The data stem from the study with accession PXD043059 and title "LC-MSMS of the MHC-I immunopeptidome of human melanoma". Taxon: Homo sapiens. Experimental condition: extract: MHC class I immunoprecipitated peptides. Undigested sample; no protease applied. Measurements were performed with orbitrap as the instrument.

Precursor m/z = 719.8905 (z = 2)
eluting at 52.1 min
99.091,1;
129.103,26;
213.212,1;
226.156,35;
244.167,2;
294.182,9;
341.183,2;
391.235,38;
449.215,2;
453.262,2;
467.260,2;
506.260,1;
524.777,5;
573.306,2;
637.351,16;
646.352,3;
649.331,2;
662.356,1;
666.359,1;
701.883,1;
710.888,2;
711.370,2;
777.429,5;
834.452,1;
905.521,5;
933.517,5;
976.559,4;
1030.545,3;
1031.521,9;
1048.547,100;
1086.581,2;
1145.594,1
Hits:
#1 RYESLKGVDPKF: near certain, 99%
Chemical formula: C66H103N17O19
Matched intensity: 85%
Bonds covered: 8 of 11
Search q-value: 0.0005
Source protein: Large ribosomal subunit protein eL29 (RPL29, P47914)
Precursor neutral mass: 1437.766 Da
Matched peaks:
99.091,1 [unknown];
129.103,26 [unknown];
213.212,1 [unknown];
226.156,35 [int(PK)];
244.167,2 [unknown];
294.182,9 [y2];
341.183,2 [int(DPK)];
391.235,38 [y3];
449.215,2 [b3];
453.262,2 [unknown];
467.260,2 [b8^2];
506.260,1 [y4];
524.777,5 [b9^2];
573.306,2 [b10^2];
637.351,16 [b11^2];
646.352,3 [unknown];
649.331,2 [b5];
662.356,1 [y6];
666.359,1 [unknown];
701.883,1 [unknown];
710.888,2 [p-H2O^2];
711.370,2 [p-NH3^2];
777.429,5 [b6];
834.452,1 [b7];
905.521,5 [a8];
933.517,5 [b8];
976.559,4 [unknown];
1030.545,3 [b9-H2O];
1031.521,9 [b9-NH3];
1048.547,100 [b9];
1086.581,2 [unknown];
1145.594,1 [b10]